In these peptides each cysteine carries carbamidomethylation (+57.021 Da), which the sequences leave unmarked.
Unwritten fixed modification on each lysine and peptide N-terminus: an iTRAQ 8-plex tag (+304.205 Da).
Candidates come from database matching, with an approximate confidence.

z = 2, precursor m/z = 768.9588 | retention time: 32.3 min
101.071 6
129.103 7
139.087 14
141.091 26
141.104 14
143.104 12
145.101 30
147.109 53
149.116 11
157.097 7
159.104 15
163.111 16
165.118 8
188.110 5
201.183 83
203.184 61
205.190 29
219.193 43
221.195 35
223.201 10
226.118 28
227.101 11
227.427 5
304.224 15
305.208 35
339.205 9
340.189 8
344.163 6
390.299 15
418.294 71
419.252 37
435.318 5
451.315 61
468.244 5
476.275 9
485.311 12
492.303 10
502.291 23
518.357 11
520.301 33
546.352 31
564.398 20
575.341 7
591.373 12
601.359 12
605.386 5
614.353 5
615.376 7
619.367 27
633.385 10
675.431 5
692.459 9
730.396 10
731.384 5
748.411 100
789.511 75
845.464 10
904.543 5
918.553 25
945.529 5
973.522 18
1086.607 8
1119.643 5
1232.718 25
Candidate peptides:
  LQSDPQLK: high
Chemical formula: C54[13C]14H117N17[15N]2O20
Error: -6.6 ppm
Share of listed intensity explained: 37%
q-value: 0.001
Ion assignments:
mz,ion
748.411,b4
789.511,y4
418.294,b1
451.315,y1
546.352,b2
564.398,y2
973.522,b6
390.299,a1
518.357,a2
730.396,b4-H2O
845.464,b5
633.385,b3
692.459,y3
1086.607,b7
615.376,b3-H2O
101.071,imm Q
731.384,b4-NH3
945.529,a6
904.543,y5
605.386,a3
675.431,y3-NH3

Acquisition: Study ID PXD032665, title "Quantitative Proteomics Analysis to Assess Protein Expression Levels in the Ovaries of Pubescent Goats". The sample derives from Capra hircus. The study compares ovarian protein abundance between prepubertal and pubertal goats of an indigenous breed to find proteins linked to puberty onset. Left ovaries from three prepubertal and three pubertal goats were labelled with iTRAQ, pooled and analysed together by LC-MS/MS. Proteins were proteolysed with trypsin. Instrument | Q Exactive HF.